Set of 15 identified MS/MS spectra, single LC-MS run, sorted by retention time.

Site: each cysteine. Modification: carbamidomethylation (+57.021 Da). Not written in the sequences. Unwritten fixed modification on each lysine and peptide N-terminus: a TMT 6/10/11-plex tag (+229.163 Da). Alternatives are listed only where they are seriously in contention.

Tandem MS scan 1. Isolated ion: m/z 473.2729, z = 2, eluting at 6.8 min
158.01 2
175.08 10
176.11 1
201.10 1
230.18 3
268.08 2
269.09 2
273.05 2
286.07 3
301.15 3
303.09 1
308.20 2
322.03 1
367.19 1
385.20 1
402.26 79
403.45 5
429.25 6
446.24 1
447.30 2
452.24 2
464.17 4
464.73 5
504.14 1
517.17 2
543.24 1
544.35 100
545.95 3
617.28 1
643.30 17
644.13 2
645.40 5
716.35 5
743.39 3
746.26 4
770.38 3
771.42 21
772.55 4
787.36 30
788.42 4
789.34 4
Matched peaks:
m/z 175.08: y1+
m/z 402.26: y4+
m/z 645.40: y6+
m/z 301.15: b1+
m/z 429.25: b2+
m/z 544.35: b3+
m/z 643.30: b4+
m/z 771.42: b6+
m/z 286.07: y3-NH3+
m/z 743.39: a6+
m/z 403.45: y4+ iso1
m/z 644.13: b4+ iso1
m/z 772.55: b6+ iso1
Candidate peptides:
- AQDVAGR (0.98)
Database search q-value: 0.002

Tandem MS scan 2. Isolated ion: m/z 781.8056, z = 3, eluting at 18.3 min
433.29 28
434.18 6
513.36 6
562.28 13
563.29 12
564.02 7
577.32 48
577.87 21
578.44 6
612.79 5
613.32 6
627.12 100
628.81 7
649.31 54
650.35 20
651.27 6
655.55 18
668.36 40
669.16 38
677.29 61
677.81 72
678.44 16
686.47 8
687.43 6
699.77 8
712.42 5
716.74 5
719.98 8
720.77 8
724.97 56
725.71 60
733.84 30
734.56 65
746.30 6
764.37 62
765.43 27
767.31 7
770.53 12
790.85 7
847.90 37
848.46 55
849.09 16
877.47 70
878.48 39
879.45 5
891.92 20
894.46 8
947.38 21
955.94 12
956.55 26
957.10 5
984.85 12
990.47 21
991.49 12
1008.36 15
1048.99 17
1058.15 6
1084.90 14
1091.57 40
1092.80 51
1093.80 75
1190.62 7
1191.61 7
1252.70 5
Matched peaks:
m/z 433.29: y2+
m/z 562.28: y3+
m/z 649.31: y4+
m/z 764.37: y5+
m/z 877.47: y6+
m/z 990.47: y7+
m/z 1091.57: y8+
m/z 1190.62: y9+
m/z 1008.36: y14++
m/z 686.47: b2+
m/z 513.36: b5++
m/z 577.32: b6++
m/z 1252.70: b7+
m/z 627.12: b7++
m/z 677.81: b8++
m/z 733.84: b9++
m/z 848.46: b11++
m/z 891.92: b12++
m/z 956.55: b13++
m/z 984.85: b14++
m/z 746.30: y5-H2O+
m/z 724.97: b9-H2O++
m/z 668.36: b8-H2O++ or b2-H2O+
m/z 434.18: y2+ iso1
m/z 650.35: y4+ iso1
m/z 765.43: y5+ iso1
m/z 878.48: y6+ iso1
m/z 991.49: y7+ iso1
Candidate peptides:
- VKPNQQVTIIDSEGK (0.99)
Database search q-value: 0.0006
Protein's organism: Escherichia coli

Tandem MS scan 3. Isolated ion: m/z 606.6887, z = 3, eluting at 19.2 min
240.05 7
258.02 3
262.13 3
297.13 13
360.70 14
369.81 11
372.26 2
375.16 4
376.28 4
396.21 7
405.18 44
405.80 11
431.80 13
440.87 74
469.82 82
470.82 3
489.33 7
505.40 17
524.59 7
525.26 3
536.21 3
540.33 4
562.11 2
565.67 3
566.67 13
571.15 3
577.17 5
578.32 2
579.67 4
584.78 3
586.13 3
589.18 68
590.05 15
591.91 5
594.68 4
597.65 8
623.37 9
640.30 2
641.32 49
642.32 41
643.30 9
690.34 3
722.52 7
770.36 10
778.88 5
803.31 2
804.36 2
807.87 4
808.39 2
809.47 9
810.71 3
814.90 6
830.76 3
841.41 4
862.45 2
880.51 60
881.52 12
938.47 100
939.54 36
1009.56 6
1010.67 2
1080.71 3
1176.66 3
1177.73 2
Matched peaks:
m/z 262.13: y2+
m/z 375.16: y3+
m/z 642.32: y6+
m/z 770.36: y7+
m/z 841.41: y8+
m/z 938.47: y9+
m/z 469.82: y9++
m/z 1009.56: y10+
m/z 505.40: y10++
m/z 1080.71: y11+
m/z 372.26: b2+
m/z 540.33: b4+
m/z 641.32: b5+
m/z 369.81: b6++
m/z 809.47: b7+
m/z 405.18: b7++
m/z 880.51: b8+
m/z 440.87: b8++
m/z 489.33: b9++
m/z 1176.66: b11+
m/z 722.52: b14++
m/z 778.88: b15++
m/z 623.37: b5-H2O+
m/z 862.45: b8-H2O+
m/z 431.80: b8-H2O++
m/z 589.18: y12++ or b11++
m/z 643.30: y6+ iso1
m/z 881.52: b8+ iso1
m/z 939.54: y9+ iso1
m/z 1010.67: y10+ iso1
Candidate peptides:
- AAPATPAAPAQPGLLSR (0.99)
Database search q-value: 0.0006
Protein's organism: Escherichia coli

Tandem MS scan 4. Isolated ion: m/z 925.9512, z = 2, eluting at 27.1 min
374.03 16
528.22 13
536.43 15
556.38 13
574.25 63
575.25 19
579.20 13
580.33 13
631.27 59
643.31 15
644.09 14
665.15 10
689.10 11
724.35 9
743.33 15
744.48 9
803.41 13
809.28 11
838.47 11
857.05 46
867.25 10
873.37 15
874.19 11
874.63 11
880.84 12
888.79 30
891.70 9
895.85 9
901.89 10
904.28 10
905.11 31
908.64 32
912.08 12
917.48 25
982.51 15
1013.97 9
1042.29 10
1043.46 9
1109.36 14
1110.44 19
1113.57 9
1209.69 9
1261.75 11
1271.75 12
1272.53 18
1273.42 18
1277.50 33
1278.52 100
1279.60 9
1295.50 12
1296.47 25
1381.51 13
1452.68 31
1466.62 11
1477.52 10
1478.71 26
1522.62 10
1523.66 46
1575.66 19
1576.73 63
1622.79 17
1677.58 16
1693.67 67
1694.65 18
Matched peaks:
m/z 374.03: y4+
m/z 574.25: y6+
m/z 689.10: y7+
m/z 1109.36: y10+
m/z 1295.50: y12+
m/z 1522.62: y15+
m/z 556.38: b4+
m/z 643.31: b5+
m/z 873.37: b7+
m/z 1277.50: b10+
m/z 1477.52: b12+
m/z 724.35: b6-H2O+
m/z 528.22: a4+
m/z 575.25: y6+ iso1
m/z 874.19: b7+ iso1
Candidate peptides:
- VGGLSVMCEDAEAAGR (0.99)
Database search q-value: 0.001
Protein's organism: Escherichia coli

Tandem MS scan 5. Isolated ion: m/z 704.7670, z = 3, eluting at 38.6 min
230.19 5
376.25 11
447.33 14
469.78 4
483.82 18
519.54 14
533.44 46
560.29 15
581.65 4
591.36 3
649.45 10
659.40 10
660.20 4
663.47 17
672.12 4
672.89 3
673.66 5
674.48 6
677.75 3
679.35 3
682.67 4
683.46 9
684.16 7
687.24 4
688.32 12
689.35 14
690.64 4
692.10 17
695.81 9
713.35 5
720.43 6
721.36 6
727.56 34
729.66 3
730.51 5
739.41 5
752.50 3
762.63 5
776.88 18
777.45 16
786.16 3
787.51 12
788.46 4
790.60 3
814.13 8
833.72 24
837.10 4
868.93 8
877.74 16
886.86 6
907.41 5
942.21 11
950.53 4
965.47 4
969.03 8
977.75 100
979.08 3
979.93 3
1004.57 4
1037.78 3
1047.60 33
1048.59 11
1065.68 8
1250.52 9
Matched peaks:
m/z 376.25: y1+
m/z 447.33: y2+
m/z 560.29: y3+
m/z 659.40: y4+
m/z 730.51: y5+
m/z 787.51: y6+
m/z 950.53: y7+
m/z 1047.60: y8+
m/z 752.50: y10++
m/z 877.74: y12++
m/z 483.82: b4++
m/z 1065.68: b5+
m/z 533.44: b5++
m/z 663.47: b7++
m/z 692.10: b8++
m/z 727.56: b9++
m/z 776.88: b10++
m/z 833.72: b11++
m/z 591.36: b3-H2O+
m/z 660.20: y4+ iso1
m/z 788.46: y6+ iso1
Candidate peptides:
- ESYKVPYGAVLAK (0.99)
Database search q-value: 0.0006
Protein's organism: Escherichia coli

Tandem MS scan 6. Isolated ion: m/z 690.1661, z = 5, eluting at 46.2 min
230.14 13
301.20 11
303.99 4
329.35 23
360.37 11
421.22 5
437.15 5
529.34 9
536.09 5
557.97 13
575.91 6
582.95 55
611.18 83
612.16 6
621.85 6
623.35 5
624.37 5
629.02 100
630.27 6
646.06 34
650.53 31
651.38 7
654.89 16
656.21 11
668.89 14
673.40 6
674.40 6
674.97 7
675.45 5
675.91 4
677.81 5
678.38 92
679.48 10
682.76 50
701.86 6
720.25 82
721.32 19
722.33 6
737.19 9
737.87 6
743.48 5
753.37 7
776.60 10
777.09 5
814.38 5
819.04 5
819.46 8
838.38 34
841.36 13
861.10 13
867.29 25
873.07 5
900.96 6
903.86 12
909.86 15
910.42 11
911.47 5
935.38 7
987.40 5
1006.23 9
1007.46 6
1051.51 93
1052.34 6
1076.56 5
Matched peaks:
m/z 437.15: y3+
m/z 623.35: y5+
m/z 720.25: y6+
m/z 935.38: y8+
m/z 1006.23: y9+
m/z 682.76: y16+++
m/z 701.86: b11++
m/z 838.38: b19+++
m/z 867.29: b20+++
m/z 909.86: b21+++ or y14-H2O++
m/z 721.32: y6+ iso1
Candidate peptides:
- ERGEGFQQAVAAHKFNVLASQPADFDR (0.85)
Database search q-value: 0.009
Protein's organism: Escherichia coli

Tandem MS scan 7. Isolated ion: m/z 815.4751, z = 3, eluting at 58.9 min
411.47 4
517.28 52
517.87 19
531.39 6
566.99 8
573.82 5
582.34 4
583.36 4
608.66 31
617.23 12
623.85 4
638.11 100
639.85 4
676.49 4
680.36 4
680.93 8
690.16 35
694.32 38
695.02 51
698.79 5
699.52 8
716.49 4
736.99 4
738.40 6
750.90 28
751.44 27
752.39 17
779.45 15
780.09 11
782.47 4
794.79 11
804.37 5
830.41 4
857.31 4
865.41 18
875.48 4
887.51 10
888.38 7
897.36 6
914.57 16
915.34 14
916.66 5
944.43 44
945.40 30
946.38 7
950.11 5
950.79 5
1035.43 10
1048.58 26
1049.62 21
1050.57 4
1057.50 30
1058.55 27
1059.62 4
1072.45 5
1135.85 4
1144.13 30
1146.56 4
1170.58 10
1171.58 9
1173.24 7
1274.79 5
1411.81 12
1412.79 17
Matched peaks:
m/z 617.23: y7+
m/z 716.49: y8+
m/z 830.41: y9+
m/z 887.51: y10+
m/z 944.43: y11+
m/z 1057.50: y12+
m/z 1170.58: y13+
m/z 1411.81: y15+
m/z 517.28: b5++
m/z 1146.56: b6+
m/z 573.82: b6++
m/z 1274.79: b7+
m/z 638.11: b7++
m/z 694.32: b8++
m/z 750.90: b9++
m/z 779.45: b10++
m/z 865.41: b12++
m/z 914.57: b13++
m/z 950.11: b14++
m/z 1135.85: b19++
m/z 888.38: y10+ iso1
m/z 945.40: y11+ iso1
Candidate peptides:
- AKYPDLQIIGGNVATAAGAR (0.99)
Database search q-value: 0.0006
Protein's organism: Escherichia coli

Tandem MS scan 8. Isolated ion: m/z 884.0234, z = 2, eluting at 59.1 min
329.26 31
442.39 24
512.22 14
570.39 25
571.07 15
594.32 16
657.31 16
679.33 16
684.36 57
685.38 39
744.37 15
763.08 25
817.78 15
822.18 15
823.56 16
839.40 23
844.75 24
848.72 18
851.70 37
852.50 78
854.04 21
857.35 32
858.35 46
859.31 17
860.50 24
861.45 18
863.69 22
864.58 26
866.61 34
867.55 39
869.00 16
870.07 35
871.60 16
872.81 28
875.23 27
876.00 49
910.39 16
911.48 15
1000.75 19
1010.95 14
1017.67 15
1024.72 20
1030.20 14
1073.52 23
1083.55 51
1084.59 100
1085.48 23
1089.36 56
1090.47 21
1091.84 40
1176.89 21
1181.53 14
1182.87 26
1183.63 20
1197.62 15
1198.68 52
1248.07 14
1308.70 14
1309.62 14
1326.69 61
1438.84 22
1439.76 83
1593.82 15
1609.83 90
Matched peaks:
m/z 657.31: y7+
m/z 744.37: y8+
m/z 857.35: y9+
m/z 1083.55: y11+
m/z 1197.62: y12+
m/z 1438.84: y14+
m/z 329.26: b1+
m/z 442.39: b2+
m/z 570.39: b3+
m/z 684.36: b4+
m/z 910.39: b6+
m/z 839.40: y9-H2O+
m/z 1308.70: y13-NH3+
m/z 875.23: p-H2O++
m/z 876.00: p-NH3++
m/z 1309.62: y13-NH3+ iso1
Candidate peptides:
- VIQNPELSLAGGAIR (0.99)
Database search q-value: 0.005
Protein's organism: Escherichia coli

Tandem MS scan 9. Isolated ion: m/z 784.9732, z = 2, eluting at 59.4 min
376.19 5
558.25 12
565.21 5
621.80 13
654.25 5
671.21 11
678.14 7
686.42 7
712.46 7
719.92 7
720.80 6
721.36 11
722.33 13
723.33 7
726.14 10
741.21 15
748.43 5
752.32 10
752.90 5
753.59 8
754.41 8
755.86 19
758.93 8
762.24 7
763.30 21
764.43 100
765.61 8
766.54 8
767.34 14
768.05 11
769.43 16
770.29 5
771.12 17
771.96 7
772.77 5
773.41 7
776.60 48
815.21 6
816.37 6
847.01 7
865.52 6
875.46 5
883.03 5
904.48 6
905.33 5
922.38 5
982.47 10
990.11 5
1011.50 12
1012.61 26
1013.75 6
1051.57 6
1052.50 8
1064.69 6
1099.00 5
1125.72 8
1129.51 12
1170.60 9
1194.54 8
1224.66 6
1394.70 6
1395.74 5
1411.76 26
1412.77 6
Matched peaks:
m/z 671.21: y6+
m/z 754.41: b6+
m/z 1394.70: b13+
m/z 654.25: y6-NH3+
m/z 558.25: y5+ or b4+
m/z 1011.50: y10+ or b9+
m/z 1395.74: b13+ iso1
Candidate peptides:
- GLGTPVGSLLVGNR (0.90)
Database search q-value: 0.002
Protein's organism: Escherichia coli

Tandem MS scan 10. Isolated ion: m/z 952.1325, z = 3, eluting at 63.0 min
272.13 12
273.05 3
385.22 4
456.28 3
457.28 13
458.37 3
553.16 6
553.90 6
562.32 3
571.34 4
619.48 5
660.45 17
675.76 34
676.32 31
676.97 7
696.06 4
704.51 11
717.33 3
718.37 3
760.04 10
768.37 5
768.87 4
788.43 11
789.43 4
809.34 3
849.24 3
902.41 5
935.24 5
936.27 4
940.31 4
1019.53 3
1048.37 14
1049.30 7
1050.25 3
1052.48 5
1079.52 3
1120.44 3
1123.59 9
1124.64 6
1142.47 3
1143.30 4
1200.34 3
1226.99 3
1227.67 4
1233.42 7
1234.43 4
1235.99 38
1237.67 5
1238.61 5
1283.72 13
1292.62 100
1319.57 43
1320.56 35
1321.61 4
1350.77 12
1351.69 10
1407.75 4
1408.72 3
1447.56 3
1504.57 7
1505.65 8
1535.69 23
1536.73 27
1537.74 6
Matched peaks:
m/z 272.13: y2+
m/z 385.22: y3+
m/z 456.28: y4+
m/z 571.34: y5+
m/z 1319.57: y11+
m/z 660.45: y11++
m/z 1447.56: y12+
m/z 1504.57: y13+
m/z 809.34: y14++
m/z 457.28: b3+
m/z 788.43: b6+
m/z 1123.59: b9+
m/z 1237.67: b10+
m/z 1350.77: b11+
m/z 675.76: b11++
m/z 1407.75: b12+
m/z 704.51: b12++
m/z 1535.69: b13+
m/z 768.37: b13++
m/z 1235.99: b21++
m/z 458.37: b3+ iso1
m/z 789.43: b6+ iso1
m/z 1124.64: b9+ iso1
m/z 1320.56: y11+ iso1
m/z 1351.69: b11+ iso1
m/z 1408.72: b12+ iso1
m/z 1505.65: y13+ iso1
m/z 1536.73: b13+ iso1
Candidate peptides:
- GAVPYAYTANLGQPDEEDYDAIPR (0.99)
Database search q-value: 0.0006
Protein's organism: Escherichia coli

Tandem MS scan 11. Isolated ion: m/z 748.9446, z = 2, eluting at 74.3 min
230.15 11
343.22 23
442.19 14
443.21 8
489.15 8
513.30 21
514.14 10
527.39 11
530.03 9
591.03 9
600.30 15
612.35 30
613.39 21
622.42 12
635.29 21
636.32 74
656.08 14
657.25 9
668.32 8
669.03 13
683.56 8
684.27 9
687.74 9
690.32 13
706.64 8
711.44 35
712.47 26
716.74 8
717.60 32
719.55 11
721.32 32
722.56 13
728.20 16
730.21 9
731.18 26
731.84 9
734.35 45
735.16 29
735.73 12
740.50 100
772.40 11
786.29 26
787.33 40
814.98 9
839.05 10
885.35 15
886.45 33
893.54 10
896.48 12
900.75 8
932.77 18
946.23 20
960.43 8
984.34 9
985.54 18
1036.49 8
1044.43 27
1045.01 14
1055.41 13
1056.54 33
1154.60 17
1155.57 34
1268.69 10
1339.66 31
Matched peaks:
m/z 786.29: y7+
m/z 885.35: y8+
m/z 984.34: y9+
m/z 1055.41: y10+
m/z 1154.60: y11+
m/z 343.22: b1+
m/z 442.19: b2+
m/z 513.30: b3+
m/z 612.35: b4+
m/z 711.44: b5+
Candidate peptides:
- LVAVVPSPSWGR (0.90)
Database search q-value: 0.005
Protein's organism: Escherichia coli

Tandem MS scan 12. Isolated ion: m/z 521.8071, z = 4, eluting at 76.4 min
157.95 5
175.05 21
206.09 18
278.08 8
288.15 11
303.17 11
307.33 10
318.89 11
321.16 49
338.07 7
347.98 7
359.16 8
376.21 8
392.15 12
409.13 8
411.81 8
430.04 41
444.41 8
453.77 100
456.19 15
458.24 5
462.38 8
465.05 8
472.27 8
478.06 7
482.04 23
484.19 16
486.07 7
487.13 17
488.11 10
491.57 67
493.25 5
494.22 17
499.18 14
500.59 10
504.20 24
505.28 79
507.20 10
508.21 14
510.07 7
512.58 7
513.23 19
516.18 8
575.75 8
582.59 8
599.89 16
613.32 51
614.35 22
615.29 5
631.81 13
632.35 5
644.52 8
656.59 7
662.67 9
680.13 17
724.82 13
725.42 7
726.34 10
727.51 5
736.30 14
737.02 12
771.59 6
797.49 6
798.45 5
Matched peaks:
m/z 175.05: y1+
m/z 288.15: y2+
m/z 516.18: y4+
m/z 613.32: y5+
m/z 307.33: y5++
m/z 726.34: y6+
m/z 797.49: y7+
m/z 631.81: y12++
m/z 724.82: y13++
m/z 318.89: b4++
m/z 411.81: b5++
m/z 505.28: b7++
m/z 575.75: b9++
m/z 644.52: b10++
m/z 430.04: b10+++
m/z 680.13: b11++
m/z 453.77: b11+++
m/z 736.30: b12++
m/z 491.57: b12+++
m/z 499.18: b3+ or y4-NH3+
m/z 614.35: y5+ iso1
m/z 727.51: y6+ iso1
Candidate peptides:
- GVIHWVSAAHALPVEIR (0.99)
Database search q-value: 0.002
Protein's organism: Escherichia coli

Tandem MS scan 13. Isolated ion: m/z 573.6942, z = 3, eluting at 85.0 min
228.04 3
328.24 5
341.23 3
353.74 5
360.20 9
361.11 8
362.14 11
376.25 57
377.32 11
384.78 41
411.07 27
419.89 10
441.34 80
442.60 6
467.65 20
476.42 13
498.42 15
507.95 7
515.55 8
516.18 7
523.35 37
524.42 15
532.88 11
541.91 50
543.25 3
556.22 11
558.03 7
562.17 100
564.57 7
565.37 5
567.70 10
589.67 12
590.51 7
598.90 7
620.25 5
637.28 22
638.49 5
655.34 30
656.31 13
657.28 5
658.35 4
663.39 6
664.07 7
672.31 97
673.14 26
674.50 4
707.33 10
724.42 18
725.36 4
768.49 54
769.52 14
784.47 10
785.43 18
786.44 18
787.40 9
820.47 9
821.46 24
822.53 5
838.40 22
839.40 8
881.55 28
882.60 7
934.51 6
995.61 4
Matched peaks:
m/z 376.25: y1+
m/z 523.35: y2+
m/z 637.28: y3+
m/z 724.42: y4+
m/z 838.40: y5+
m/z 419.89: y5++
m/z 476.42: y6++
m/z 556.22: b4+
m/z 655.34: b5+
m/z 768.49: b6+
m/z 384.78: b6++
m/z 881.55: b7+
m/z 441.34: b7++
m/z 995.61: b8+
m/z 498.42: b8++
m/z 541.91: b9++
m/z 598.90: b10++
m/z 672.31: b11++
m/z 707.33: y4-NH3+
m/z 820.47: y5-H2O+
m/z 821.46: y5-NH3+
m/z 934.51: y6-NH3+
m/z 663.39: b11-H2O++
m/z 532.88: y7++ or b9-H2O++
m/z 567.70: p-H2O+++
m/z 377.32: y1+ iso1
m/z 524.42: y2+ iso1
m/z 656.31: b5+ iso1
m/z 725.36: y4+ iso1
m/z 769.52: b6+ iso1
m/z 822.53: y5-NH3+ iso1
m/z 839.40: y5+ iso1
m/z 882.60: b7+ iso1
Candidate peptides:
- GVAVVIINSNFK (0.99)
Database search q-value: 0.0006
Protein's organism: Escherichia coli

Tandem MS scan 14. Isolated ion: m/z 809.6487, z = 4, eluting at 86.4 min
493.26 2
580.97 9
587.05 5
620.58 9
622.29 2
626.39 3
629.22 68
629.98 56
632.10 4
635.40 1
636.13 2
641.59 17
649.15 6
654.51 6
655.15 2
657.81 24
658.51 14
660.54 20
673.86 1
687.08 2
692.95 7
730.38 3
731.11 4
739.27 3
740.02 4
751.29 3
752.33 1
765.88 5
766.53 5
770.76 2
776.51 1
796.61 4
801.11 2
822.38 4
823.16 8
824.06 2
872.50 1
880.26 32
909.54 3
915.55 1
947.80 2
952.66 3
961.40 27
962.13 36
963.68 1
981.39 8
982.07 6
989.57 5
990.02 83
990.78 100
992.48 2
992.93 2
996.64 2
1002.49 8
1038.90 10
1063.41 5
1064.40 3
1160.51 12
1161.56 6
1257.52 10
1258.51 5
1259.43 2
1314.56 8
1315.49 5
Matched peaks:
m/z 622.29: y5+
m/z 751.29: y6+
m/z 822.38: y7+
m/z 909.54: y8+
m/z 1063.41: y10+
m/z 1160.51: y11+
m/z 580.97: y11++
m/z 1257.52: y12+
m/z 629.22: y12++
m/z 1314.56: y13+
m/z 657.81: y13++
m/z 739.27: y14++
m/z 796.61: y15++
m/z 765.88: b12++
m/z 880.26: b14++
m/z 961.40: b15++
m/z 990.02: b16++
m/z 1038.90: b17++
m/z 981.39: b16-H2O++ or b16-NH3++
m/z 752.33: y6+ iso1
m/z 1064.40: y10+ iso1
m/z 1161.56: y11+ iso1
m/z 1258.51: y12+ iso1
m/z 1315.49: y13+ iso1
Candidate peptides:
- AFDLGITHFDLANNYGPPPGSAEENFGR (0.99)
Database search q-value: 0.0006
Protein's organism: Escherichia coli

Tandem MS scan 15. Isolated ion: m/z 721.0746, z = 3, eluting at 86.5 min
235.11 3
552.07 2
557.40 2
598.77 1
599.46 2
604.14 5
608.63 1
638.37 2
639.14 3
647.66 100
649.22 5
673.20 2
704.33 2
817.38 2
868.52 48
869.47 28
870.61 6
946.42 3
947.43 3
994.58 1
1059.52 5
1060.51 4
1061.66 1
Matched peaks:
m/z 704.33: y6+
m/z 817.38: y7+
m/z 946.42: y8+
m/z 1059.52: y9+
m/z 647.66: y11++
m/z 557.40: b3+
m/z 868.52: b6+
m/z 552.07: b8++
m/z 638.37: y11-H2O++
m/z 869.47: b6+ iso1
m/z 947.43: y8+ iso1
m/z 1060.51: y9+ iso1
Candidate peptides:
- ITLPVDPHLEITEIADR (0.90)
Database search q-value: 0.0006
Protein's organism: Escherichia coli

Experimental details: Biological source: Escherichia coli. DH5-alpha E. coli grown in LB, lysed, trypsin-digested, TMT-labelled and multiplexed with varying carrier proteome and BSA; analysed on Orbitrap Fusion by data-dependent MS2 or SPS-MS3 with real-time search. The sample: strain: DH5-alpha; material: cell lysate digest; medium: LB broth. The proteins underwent trypsin digestion. Fragmentation by CID; spectra measured on Orbitrap Fusion. Fragment masses are of low resolution, good to about 0.5 m/z.